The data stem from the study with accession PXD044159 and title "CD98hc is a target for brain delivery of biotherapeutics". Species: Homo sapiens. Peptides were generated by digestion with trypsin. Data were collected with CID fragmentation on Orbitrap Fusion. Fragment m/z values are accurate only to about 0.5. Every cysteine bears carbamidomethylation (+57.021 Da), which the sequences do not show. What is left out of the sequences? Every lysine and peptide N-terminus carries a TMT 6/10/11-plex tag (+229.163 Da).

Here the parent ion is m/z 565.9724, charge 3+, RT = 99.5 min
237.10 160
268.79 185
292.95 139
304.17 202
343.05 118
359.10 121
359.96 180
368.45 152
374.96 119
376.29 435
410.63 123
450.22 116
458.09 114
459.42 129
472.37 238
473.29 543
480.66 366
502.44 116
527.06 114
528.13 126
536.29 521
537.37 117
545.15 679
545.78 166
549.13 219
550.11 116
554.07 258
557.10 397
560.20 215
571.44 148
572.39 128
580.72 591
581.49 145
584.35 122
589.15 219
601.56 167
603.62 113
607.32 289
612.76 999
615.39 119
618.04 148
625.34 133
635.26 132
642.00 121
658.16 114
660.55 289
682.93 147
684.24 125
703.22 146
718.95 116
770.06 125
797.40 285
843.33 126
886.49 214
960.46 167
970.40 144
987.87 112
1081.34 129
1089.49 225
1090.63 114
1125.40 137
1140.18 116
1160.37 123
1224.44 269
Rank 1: LEPDLYEACK
Confidence: near certain, 99%
Mods: only the fixed ones
Chemical formula: C70[13C]8H124N14[15N]2O23S
Theoretical neutral mass: 1694.8955 Da
Matched intensity: 42%
Bond coverage: 7 of 9
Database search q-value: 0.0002
Taxon: Homo sapiens
Measured neutral mass: 1694.895 Da
Stretches of unproven order: L1-E2, P3-D4
What each peak is: 376.29 -> y1, 536.29 -> y2, 268.79 -> y2++, 607.32 -> y3, 304.17 -> y3++, 450.22 -> y5++, 612.76 -> y8++, 684.24 -> b4, 797.40 -> b5, 960.46 -> b6, 480.66 -> b6++, 1089.49 -> b7, 545.15 -> b7++, 580.72 -> b8++, 560.20 -> parent-H2O+++, 537.37 -> y2 isotope, 1090.63 -> b7 isotope